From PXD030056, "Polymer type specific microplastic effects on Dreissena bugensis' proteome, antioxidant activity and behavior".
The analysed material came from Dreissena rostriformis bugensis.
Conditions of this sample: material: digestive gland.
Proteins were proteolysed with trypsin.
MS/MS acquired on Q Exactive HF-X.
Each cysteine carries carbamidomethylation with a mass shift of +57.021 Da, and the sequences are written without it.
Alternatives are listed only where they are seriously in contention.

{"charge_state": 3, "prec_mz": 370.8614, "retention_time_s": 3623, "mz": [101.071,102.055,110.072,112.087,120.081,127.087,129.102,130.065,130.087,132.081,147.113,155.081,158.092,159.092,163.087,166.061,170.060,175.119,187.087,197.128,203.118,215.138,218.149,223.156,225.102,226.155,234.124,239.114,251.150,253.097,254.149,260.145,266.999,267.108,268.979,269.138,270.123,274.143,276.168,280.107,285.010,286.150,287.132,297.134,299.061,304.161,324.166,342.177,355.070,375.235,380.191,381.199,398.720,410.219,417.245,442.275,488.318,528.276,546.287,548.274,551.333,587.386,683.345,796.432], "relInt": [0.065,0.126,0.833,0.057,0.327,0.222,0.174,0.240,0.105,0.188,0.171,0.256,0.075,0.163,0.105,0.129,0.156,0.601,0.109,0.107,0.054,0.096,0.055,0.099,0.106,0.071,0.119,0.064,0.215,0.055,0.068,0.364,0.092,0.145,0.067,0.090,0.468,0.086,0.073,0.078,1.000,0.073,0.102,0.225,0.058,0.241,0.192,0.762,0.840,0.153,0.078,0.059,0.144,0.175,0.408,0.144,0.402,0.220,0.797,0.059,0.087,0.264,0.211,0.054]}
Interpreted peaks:
ion	m/z
a1	101.071
E immonium	102.055
H immonium	110.072
R-NH3 immonium	112.087
y1-NH3	158.092
W immonium	159.092
y1	175.119
b4-H2O++	274.143
y2-H2O	286.150
y2-NH3	287.132
b2-H2O	297.134
y2	304.161
y5++	342.177
int(LHE)	380.191
y6++	398.720
b3-H2O	410.219
y3	417.245
y4-H2O	528.276
y4	546.287
y5	683.345
y6	796.432
Sequence: QWLHEIER
Reliability: secure, 99%
PTMs: none
Explained intensity: 41%
Backbone bonds with an ion: 6 of 7
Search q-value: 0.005
Source protein: Uncharacterized protein (DPMN_097179, A0A9D4LA33)
Protein positions: 96-103